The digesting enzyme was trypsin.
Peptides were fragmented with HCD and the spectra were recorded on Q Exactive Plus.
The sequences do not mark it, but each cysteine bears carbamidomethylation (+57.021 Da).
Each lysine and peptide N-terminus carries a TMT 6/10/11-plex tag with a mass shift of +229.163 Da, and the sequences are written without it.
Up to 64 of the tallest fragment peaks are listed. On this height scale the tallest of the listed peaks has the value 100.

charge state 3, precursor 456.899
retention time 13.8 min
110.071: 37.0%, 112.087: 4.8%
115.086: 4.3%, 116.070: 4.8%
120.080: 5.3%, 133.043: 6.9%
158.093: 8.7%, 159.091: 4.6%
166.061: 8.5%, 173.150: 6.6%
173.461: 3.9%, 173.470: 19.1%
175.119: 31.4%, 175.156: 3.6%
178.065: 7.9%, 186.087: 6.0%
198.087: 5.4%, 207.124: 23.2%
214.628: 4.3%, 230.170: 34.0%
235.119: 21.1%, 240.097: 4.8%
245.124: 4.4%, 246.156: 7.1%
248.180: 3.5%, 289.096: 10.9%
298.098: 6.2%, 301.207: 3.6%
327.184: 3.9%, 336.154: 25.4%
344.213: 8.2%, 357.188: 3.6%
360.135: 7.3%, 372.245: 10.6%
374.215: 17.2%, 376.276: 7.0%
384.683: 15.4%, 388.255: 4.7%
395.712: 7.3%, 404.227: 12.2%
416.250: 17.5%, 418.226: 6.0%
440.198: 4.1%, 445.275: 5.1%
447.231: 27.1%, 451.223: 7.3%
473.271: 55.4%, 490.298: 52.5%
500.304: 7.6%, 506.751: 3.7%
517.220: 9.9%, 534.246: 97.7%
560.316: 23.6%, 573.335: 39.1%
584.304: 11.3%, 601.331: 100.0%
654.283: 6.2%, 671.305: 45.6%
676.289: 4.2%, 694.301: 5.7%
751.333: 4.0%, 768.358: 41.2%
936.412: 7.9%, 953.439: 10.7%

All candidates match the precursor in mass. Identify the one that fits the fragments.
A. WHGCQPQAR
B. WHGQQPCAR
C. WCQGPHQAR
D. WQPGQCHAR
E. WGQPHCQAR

E fits best.

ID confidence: very strong, 99%
Labelled peaks:
110.071 → imm(H)
112.087 → imm(R-17)
133.043 → imm(C(cam))
158.093 → y1-17
159.091 → imm(W)
175.119 → y1
186.087 → int. GQ
207.124 → int. PH-28
230.170 → tag ion
235.119 → int. PH
246.156 → y2
289.096 → int. CQ
298.098 → int. HC
336.154 → y5(2+)
357.188 → y3-17
360.135 → int. CQA
374.215 → y3
384.683 → y6(2+)
388.255 → a1
416.250 → b1
418.226 → b5(2+)
440.198 → y7-17(2+)
445.275 → a2
451.223 → parent-17(3+)
473.271 → b2
517.220 → y4-17
534.246 → y4
573.335 → a3
584.304 → b3-17
601.331 → b3
654.283 → y5-17
671.305 → y5
751.333 → y6-17
768.358 → y6
936.412 → y8-17
953.439 → y8